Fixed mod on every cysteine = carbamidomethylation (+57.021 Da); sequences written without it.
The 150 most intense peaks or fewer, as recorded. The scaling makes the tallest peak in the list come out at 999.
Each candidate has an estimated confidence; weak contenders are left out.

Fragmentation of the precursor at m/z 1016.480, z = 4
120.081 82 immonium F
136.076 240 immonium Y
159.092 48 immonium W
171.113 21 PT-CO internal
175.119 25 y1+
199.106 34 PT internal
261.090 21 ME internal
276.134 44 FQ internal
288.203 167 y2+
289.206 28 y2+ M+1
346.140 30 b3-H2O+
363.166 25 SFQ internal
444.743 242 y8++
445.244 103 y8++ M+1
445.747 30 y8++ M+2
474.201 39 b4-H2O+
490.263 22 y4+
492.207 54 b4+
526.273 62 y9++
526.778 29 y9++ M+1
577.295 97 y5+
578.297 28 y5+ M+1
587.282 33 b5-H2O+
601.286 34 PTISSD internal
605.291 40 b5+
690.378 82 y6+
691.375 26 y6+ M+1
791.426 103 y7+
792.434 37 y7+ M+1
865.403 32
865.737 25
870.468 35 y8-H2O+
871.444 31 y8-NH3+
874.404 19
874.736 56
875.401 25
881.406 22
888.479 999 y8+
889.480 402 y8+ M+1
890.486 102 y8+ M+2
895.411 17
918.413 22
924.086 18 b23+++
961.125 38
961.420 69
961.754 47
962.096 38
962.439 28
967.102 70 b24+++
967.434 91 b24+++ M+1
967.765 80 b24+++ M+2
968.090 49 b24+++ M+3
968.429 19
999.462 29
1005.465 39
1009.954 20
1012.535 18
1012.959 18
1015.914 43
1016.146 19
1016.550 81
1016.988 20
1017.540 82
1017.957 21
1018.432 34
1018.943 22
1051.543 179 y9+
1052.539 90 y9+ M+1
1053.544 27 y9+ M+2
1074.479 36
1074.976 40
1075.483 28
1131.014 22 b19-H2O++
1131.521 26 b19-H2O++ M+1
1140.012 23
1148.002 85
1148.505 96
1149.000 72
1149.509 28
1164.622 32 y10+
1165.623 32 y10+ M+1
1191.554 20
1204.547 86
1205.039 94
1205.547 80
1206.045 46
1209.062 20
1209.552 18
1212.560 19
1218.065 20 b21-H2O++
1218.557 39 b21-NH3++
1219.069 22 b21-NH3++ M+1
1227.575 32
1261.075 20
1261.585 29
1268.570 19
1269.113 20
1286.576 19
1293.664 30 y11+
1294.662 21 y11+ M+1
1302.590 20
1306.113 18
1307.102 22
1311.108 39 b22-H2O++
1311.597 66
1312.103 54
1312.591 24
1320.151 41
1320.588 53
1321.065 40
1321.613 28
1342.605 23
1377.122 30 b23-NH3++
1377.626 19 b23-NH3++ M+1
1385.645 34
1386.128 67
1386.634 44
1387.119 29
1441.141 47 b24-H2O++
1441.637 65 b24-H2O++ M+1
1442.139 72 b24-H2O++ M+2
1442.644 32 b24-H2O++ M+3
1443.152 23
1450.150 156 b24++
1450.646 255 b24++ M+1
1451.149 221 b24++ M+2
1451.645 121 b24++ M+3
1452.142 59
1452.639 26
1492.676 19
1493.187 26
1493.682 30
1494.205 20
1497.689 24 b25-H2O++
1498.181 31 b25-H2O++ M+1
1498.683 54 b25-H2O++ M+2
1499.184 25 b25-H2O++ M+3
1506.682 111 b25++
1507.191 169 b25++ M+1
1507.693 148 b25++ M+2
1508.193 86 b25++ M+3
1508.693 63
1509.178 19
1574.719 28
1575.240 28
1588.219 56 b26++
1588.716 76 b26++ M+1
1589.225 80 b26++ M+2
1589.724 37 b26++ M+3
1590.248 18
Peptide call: ESFQIFLDELHEHGQLHSMSSWMELYPTISSDIR
Estimated probability: 90%
PTMs: none
Elemental formula: C181H268N46O57S2
Theoretical neutral mass: 4061.8928 Da
Intensity explained: 69%
Bonds covered: 12 of 33
Precursor neutral mass: 4061.891 Da
Residues the ladder does not order: E1-Q4, F6-M23, S31-D32

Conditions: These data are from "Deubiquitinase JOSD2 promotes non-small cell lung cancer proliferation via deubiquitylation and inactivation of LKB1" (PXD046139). Species: Homo sapiens. The sample: material: cell lysate affinity pull-down. Digested with trypsin. Acquisition: HCD on Q Exactive Plus.